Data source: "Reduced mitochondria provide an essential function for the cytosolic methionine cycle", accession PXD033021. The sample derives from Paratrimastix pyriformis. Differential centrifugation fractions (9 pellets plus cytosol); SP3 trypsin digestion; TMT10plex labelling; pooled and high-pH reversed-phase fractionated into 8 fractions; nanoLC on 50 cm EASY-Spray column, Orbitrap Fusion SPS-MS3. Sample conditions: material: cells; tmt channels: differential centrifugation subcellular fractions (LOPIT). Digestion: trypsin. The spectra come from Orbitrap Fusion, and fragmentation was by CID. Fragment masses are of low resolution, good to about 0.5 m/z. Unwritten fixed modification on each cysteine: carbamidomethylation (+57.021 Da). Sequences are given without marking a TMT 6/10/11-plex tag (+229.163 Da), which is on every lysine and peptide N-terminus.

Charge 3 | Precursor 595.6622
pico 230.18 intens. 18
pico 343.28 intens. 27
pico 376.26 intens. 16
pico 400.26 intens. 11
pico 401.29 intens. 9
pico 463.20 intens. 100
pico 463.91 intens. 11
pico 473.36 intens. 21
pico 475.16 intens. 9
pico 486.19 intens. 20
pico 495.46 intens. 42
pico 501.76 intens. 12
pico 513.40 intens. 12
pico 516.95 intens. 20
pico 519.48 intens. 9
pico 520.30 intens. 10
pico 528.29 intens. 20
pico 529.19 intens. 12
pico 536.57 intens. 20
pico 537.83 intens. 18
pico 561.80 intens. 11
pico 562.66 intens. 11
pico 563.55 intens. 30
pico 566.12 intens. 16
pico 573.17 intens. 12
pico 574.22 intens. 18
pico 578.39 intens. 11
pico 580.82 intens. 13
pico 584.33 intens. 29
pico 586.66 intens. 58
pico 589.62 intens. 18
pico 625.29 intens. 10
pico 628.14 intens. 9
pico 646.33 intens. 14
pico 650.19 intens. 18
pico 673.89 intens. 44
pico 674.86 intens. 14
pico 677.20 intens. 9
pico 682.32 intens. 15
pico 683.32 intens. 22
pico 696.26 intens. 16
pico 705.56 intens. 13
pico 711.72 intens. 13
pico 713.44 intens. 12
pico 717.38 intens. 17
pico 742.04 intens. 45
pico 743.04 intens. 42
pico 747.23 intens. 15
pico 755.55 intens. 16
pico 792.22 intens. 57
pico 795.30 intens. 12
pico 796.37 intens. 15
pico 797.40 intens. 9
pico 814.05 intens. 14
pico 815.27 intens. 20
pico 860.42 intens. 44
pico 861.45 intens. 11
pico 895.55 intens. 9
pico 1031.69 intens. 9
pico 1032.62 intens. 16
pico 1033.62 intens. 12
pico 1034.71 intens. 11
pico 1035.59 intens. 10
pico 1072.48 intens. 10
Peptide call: RMPVPDLTCPLTR [very high]
Share of listed intensity explained: 29%
Bond coverage: 7 of 12
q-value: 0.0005
Measured neutral mass: 1783.965 Da
Stretches of unproven order: R1-P3, P5-D6, P10-L11, T12-R13
Explained peaks:
mz,ion
486.19,y4+
646.33,y5+
747.23,y6+
860.42,y7+
1072.48,y9+
536.57,y9++
586.66,y10++
713.44,b4+
463.20,b6++
650.19,b9++
755.55,b11++
589.62,prec-H2O+++
861.45,y7+ 13C